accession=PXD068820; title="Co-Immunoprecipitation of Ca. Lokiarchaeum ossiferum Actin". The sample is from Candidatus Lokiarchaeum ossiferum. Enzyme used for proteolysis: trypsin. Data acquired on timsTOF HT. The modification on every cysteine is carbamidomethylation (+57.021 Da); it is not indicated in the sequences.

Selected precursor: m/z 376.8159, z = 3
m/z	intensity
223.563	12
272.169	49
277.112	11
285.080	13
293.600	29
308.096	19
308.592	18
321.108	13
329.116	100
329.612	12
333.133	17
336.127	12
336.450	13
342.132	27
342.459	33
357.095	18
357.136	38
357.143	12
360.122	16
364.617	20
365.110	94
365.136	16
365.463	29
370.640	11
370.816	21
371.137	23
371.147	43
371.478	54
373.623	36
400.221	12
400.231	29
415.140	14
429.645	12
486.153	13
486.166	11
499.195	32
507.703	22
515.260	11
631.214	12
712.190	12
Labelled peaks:
y2	272.169
p-H2O³⁺	370.816
p-NH3³⁺	371.137
y3	400.231
y9-NH3²⁺	499.195
y9²⁺	507.703
y4	515.260
b7-NH3	712.190
Rank 1: NGFAGEDQPR plus a calcium ion in place of two protons (+37.947 Da), site not determined
Certainty: possible